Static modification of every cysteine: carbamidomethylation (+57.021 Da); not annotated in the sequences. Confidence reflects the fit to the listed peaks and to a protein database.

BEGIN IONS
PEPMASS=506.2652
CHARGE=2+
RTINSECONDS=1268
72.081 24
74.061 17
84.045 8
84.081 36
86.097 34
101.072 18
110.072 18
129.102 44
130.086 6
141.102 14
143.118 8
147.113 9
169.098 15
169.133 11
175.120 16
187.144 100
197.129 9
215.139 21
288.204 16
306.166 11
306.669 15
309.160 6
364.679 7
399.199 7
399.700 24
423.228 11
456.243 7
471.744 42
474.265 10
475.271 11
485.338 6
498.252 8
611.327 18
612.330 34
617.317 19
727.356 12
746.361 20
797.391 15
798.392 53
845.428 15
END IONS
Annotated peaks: 187.144 [a_2+], 86.097 [imm L/I], 215.139 [b_2+], 611.327 [y_5+], 110.072 [imm H], 74.061 [a_1+], 175.120 [y_1+], 288.204 [y_2+], 797.391 [y_7+], 306.166 [y_5++], 474.265 [y_4+], 197.129 [b_2-H2O+], 84.045 [imm E-H2O], 399.199 [y_7++]
Suggested sequence: TIADHGELR
Reliability: high, 99%
PTMs: none
Formula: C42H70N14O15
Calculated mass: 1010.5145 Da
Matched intensity: 39%
Bonds covered: 5 of 8
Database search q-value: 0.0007
Source protein: Riboflavin synthase (CO711_32420, A0AAP4VRP4)
Location: 14-22

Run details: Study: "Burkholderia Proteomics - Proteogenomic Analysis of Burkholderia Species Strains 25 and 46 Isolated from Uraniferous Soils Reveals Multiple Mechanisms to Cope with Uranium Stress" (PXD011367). The sample was prepared from Burkholderia sp. H5.7(2011). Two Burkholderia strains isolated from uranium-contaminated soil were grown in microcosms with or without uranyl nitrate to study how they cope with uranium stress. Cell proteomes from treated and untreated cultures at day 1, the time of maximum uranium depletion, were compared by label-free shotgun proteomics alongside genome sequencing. The sample: strain: SRS-46; genome: SAMN08567954; material: cells; treatment: uranyl nitrate; dose: 1000 µM uranium; time: 1 day; medium: 4 M medium with 0.04% yeast extract. enzyme=trypsin. The spectra were recorded on Q Exactive.